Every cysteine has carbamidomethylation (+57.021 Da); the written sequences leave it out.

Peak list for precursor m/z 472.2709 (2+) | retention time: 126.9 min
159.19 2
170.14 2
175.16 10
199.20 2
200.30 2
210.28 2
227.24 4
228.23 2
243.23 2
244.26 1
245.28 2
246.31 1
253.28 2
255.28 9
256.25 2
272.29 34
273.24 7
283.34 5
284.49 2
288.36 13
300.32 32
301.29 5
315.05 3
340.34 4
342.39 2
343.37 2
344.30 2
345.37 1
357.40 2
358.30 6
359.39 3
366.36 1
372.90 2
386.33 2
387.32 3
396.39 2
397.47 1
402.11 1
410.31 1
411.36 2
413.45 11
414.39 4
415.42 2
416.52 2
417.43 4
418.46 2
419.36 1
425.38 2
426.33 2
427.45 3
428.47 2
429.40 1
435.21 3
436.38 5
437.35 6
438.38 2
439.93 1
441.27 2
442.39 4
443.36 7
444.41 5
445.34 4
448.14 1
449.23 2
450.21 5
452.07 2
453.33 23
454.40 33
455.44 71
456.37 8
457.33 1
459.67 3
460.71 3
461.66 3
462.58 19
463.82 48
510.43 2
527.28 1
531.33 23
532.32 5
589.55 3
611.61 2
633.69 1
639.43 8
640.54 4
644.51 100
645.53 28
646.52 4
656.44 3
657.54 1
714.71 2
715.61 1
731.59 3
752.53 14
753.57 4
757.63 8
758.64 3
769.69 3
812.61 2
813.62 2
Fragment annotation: 175.16: y1, 288.36: y2, 417.43: y3, 531.33: y4, 644.51: y5, 757.63: y6, 300.32: b2, 413.45: b3, 656.44: b5, 769.69: b6, 639.43: b5-NH3, 752.53: b6-NH3, 272.29: a2, 414.39: b3 iso1, 532.32: y4 iso1, 640.54: b5-NH3 iso1, 645.53: y5 iso1, 657.54: b5 iso1, 753.57: b6-NH3 iso1, 758.64: y6 iso1
Putative peptide: WLLNEIR
Confidence: 99%
Modifications: none
Theoretical neutral mass: 942.5287 Da
Precursor mass error: -1.5 ppm
Explained intensity: 44%
Bond coverage: 6 of 6
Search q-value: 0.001
Measured neutral mass: 942.527 Da
Termini: one end was not made by the enzyme

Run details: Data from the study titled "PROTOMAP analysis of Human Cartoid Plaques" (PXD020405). The sample derives from Homo sapiens. Sample details: material: carotid atherosclerotic plaque tissue; clinical group: carotid atherosclerosis; method: SDS-PAGE in-gel tryptic digest, label-free LC-MS/MS; fraction: gel band 5. The protease here was trypsin. Fragmented using CID. Fragments were measured at unit resolution, so match them within 0.5 m/z.